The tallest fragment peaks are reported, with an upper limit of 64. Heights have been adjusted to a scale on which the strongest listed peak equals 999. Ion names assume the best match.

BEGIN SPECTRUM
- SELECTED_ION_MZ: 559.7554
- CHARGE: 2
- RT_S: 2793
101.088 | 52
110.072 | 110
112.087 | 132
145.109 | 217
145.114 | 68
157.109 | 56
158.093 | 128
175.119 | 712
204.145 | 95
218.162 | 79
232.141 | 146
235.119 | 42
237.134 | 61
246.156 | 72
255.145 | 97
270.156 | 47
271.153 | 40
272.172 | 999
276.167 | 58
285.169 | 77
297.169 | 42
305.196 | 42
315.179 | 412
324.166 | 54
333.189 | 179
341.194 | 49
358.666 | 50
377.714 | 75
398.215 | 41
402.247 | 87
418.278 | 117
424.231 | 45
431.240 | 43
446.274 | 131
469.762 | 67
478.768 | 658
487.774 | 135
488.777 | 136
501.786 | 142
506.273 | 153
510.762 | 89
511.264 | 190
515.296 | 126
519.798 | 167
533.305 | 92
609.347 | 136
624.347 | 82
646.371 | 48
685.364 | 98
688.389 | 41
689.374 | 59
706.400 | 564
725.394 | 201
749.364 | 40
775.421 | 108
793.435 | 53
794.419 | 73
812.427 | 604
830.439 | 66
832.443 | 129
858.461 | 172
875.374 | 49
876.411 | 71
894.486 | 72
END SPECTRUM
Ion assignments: 175.12 = y1 +R | 272.17 = y2 +P | 232.14 = b1 +[iTRAQ4plex]-S | 333.19 = b2 +T | 446.27 = b3 +L | 533.31 = b4 +S | 157.11 = y1-H2O | 158.09 = y1-NH3 | 255.15 = y2-NH3 | 341.19 = y3-H3PO4 | 315.18 = b2-H2O | 515.30 = b4-H2O | 749.36 = b6-H3PO4 | 204.15 = a1 | 305.20 = a2 | 418.28 = a3 | 510.76 = p-H3PO4++ | 112.09 = imm. R-NH3 | 145.11 = intact tag
Sequence: [iTRAQ4plex]-STLSM[Oxidation]S[Phospho]PR
Estimated confidence: 0.99
PTMs: an iTRAQ 4-plex tag on the N-terminus, oxidation on M5 and phosphorylation on S6
Theoretical neutral mass: 1117.4961 Da
Mass error: +0.2 ppm
Share of listed intensity explained: 42%
Protein: Protein phosphatase 1 regulatory subunit 1A (Ppp1r1a, Q9ERT9)
Protein positions: 62-69
Protein's organism: Mus musculus
Order not shown by the fragments: M5-S6

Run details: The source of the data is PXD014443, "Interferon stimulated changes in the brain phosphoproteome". Organism: Mus musculus. Recorded for this sample: material: primary astrocytes; extract: singly phosphorylated peptides; fraction: 2. Digestion of the proteins employed trypsin. The spectra were recorded on Q Exactive.